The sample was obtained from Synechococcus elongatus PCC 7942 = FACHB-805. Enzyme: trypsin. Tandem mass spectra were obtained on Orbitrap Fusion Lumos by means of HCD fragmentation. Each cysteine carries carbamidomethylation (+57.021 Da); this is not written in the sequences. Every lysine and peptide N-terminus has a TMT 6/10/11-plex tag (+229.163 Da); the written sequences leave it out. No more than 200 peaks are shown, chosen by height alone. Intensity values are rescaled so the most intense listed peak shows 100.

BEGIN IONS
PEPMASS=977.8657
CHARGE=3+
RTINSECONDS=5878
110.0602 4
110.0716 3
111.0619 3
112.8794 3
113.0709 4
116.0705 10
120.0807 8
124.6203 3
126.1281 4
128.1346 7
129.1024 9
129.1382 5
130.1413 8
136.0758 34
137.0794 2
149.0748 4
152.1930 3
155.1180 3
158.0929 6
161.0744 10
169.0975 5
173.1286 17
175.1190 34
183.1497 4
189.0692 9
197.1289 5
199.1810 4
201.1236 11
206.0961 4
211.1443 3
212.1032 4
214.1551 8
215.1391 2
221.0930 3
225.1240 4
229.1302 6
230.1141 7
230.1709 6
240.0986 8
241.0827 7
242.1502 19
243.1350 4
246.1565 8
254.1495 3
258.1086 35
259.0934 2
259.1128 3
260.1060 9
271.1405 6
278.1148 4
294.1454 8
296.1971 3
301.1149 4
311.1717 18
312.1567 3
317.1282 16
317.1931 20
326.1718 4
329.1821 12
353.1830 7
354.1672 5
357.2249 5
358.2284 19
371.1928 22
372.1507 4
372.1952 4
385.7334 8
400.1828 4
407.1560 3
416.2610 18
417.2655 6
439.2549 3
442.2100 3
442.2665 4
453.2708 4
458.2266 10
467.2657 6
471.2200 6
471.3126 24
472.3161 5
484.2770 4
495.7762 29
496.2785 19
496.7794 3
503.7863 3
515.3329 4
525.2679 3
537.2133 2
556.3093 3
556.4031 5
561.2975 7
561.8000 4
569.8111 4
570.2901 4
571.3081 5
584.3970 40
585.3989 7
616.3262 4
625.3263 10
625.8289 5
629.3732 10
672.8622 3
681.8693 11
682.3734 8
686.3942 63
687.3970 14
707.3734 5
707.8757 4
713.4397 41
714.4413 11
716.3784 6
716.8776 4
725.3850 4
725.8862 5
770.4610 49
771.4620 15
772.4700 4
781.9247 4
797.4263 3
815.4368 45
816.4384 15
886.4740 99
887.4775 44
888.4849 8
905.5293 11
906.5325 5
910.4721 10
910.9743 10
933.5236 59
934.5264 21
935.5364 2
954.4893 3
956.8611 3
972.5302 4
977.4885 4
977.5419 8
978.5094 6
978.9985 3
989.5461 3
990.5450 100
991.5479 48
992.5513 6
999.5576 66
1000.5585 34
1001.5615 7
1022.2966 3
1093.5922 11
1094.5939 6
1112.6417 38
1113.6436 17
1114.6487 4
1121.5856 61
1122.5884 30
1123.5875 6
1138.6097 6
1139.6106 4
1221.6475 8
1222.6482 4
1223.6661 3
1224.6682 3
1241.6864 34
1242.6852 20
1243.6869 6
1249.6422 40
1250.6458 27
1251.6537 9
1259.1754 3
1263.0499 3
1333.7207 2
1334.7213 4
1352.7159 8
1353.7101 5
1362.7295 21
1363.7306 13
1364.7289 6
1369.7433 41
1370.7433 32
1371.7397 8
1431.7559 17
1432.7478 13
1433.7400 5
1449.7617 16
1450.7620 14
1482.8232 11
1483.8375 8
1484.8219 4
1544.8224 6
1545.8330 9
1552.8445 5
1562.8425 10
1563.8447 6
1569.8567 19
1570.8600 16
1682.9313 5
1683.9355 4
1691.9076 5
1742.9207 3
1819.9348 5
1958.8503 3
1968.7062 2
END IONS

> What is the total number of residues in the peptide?
The peptide has 25 residues.

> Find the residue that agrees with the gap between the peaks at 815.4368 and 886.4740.
Gap of 71.0372 observed, consistent with residue mass 71.0371 for alanine (A).

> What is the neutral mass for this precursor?
The expression (m/z − 1.00728) × 3 evaluates to 2930.575 Da.

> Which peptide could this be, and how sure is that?
QLIEGYGMQLSIQELIAEGNVVAAR
Estimated confidence: almost certain

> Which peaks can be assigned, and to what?
175.1190 y1 | 246.1565 y2 | 317.1931 y3 | 416.2610 y4 | 515.3329 y5 | 629.3732 y6 | 686.3942 y7 | 815.4368 y8 | 886.4740 y9 | 999.5576 y10 | 1112.6417 y11 | 1241.6864 y12 | 1369.7433 y13 | 1482.8232 y14 | 1569.8567 y15 | 1682.9313 y16 | 358.2284 b1 | 471.3126 b2 | 584.3970 b3 | 713.4397 b4 | 770.4610 b5 | 933.5236 b6 | 990.5450 b7 | 1121.5856 b8 | 1249.6422 b9 | 1362.7295 b10 | 1449.7617 b11 | 1562.8425 b12 | 1819.9348 b14 | 158.0929 y1-NH3 | 229.1302 y2-NH3 | 797.4263 y8-H2O | 1352.7159 y13-NH3 | 1552.8445 y15-NH3 | 972.5302 b7-H2O | 1431.7559 b11-H2O | 1544.8224 b12-H2O | 556.4031 a3 | 905.5293 a6 | 1093.5922 a8 | 1221.6475 a9 | 1334.7213 a10 | 161.0744 int GM-CO | 173.1286 int LS-CO | 189.0692 int GM | 201.1236 int LS | 214.1551 int QL-CO | 215.1391 int IE-CO | 221.0930 int GY | 225.1240 int IE-H2O | 230.1141 int QE-CO | 240.0986 int QE-H2O | 242.1502 int QL | 243.1350 int IE | 258.1086 int QE | 260.1060 int MQ | 271.1405 int GNV | 278.1148 int GYG | 301.1149 int EGN | 311.1717 int QLS-H2O | 317.1282 int GMQ | 329.1821 int QLS | 353.1830 int IQE-H2O | 371.1928 int IQE | 372.1507 int AEGN | 400.1828 int EGNV | 407.1560 int EGYG | 442.2665 int QLSI | 458.2266 int SIQE | 484.2770 int IQEL | 136.0758 Y immonium | 230.1709 intact tag | 126.1281 tag reporter | 128.1346 tag reporter | 129.1382 tag reporter | 130.1413 tag reporter | 137.0794 Y immonium iso1 | 259.1128 int QE iso1 | 372.1952 int IQE iso1 | 417.2655 y4 iso1 | 472.3161 b2 iso1 | 585.3989 b3 iso1 | 687.3970 y7 iso1 | 714.4413 b4 iso1 | 771.4620 b5 iso1 | 772.4700 b5 iso2 | 816.4384 y8 iso1 | 887.4775 y9 iso1 | 888.4849 y9 iso2 | 906.5325 a6 iso1 | 934.5264 b6 iso1 | 935.5364 b6 iso2 | 991.5479 b7 iso1 | 992.5513 b7 iso2 | 1000.5585 y10 iso1 | 1001.5615 y10 iso2 | 1094.5939 a8 iso1 | 1113.6436 y11 iso1 | 1114.6487 y11 iso2 | 1122.5884 b8 iso1 | 1123.5875 b8 iso2 | 1222.6482 a9 iso1 | 1223.6661 a9 iso2 | 1224.6682 a9 iso3 | 1242.6852 y12 iso1 | 1243.6869 y12 iso2 | 1250.6458 b9 iso1 | 1251.6537 b9 iso2 | 1353.7101 y13-NH3 iso1 | 1363.7306 b10 iso1 | 1364.7289 b10 iso2 | 1370.7433 y13 iso1 | 1371.7397 y13 iso2 | 1432.7478 b11-H2O iso1 | 1433.7400 b11-H2O iso2 | 1450.7620 b11 iso1 | 1483.8375 y14 iso1 | 1484.8219 y14 iso2 | 1545.8330 b12-H2O iso1 | 1563.8447 b12 iso1 | 1570.8600 y15 iso1 | 1683.9355 y16 iso1

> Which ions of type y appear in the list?
y1, y2, y3, y4, y5, y6, y7, y8, y9, y10, y11, y12, y13, y14, y15 and y16.

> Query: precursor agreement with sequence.
The computed m/z is 977.8652; the error is therefore +0.5 ppm.

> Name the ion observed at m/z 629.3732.
m/z 629.3732 is identified as y6, representing the last 6 residues (NVVAAR), charge 1+.